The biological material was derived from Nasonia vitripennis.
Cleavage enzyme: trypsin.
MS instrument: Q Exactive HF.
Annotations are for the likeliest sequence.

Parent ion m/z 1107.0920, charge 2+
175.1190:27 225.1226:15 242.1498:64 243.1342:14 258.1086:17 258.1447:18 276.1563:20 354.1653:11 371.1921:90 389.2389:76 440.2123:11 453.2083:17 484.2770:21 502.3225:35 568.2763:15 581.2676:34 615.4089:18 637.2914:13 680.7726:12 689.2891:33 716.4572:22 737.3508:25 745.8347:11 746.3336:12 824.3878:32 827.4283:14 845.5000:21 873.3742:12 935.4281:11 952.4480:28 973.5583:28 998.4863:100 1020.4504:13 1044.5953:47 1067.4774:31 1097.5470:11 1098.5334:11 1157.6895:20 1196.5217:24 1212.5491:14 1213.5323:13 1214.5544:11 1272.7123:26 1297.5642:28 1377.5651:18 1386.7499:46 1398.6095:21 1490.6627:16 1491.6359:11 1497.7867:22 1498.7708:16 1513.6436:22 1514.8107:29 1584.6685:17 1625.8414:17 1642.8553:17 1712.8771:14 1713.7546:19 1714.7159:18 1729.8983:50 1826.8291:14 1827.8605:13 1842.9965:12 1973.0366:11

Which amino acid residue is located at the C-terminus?
The residue is lysine (K).

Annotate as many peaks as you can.
b2-NH3+ (225.1226), b2+ (242.1498), int. EL (243.1342), int. QE (258.1086), y2-H2O+ (258.1447), y2+ (276.1563), b3-NH3+ (354.1653), b3+ (371.1921), y3+ (389.2389), b4+ (484.2770), y4+ (502.3225), y5+ (615.4089), y6+ (716.4572), b7+ (827.4283), y7+ (845.5000), y8+ (973.5583), y9+ (1044.5953), y10+ (1157.6895), y11+ (1272.7123), y12+ (1386.7499), y13-NH3+ (1497.7867), y13+ (1514.8107), y14-NH3+ (1625.8414), y14+ (1642.8553), y15-NH3+ (1712.8771), y15+ (1729.8983), y16+ (1842.9965)

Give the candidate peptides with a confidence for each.
LQELSQQNDLAQETLILEK
How sure: high
Next best: n/a

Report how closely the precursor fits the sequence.
The theoretical value, m/z 1107.0866, yields a relative error of +4.9 ppm.

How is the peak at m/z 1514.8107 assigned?
m/z 1514.8107, ion y13+, the last 13 residues (QNDLAQETLILEK), charge 1+.